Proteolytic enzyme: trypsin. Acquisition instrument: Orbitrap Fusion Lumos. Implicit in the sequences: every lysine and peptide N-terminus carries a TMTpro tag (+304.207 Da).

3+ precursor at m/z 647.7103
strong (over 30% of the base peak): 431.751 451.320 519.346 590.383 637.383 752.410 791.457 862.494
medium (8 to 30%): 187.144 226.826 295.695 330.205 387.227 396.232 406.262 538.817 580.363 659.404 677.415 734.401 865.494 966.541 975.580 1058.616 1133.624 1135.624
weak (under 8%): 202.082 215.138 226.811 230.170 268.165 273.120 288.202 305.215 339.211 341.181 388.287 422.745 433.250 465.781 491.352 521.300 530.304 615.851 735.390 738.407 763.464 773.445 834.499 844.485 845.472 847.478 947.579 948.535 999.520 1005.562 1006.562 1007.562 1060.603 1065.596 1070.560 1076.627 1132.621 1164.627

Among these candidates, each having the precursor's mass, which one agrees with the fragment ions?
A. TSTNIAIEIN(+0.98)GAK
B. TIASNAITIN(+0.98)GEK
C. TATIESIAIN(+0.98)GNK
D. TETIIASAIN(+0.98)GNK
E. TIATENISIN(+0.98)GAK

B, namely TIASNAITIN(+0.98)GEK. Tally of matched b and y ions: 2 for A, 15 for B, 2 for C, 2 for D and 4 for E.

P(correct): 99%
Explained peaks: 752.410 is y4, 862.494 is b6, 791.457 is b5, 590.383 is b3, 637.383 is y3, 519.346 is b2, 451.320 is y1, 677.415 is b4, 659.404 is b4-H2O, 865.494 is y5, 966.541 is y6, 1058.616 is b8-H2O, 187.144 is internal IT-CO, 580.363 is y2, 406.262 is b1, 734.401 is y4-H2O, 975.580 is b7, 834.499 is a6, 735.390 is y4-NH3, 215.138 is internal IT, 202.082 is internal SN, 305.215 is tag ion, 773.445 is b5-H2O, 433.250 is y5++, 847.478 is y5-H2O, 273.120 is internal ASN, 763.464 is a5, 1076.627 is b8, 491.352 is a2, 948.535 is y6-H2O, 844.485 is b6-H2O, 845.472 is b6-NH3, 947.579 is a7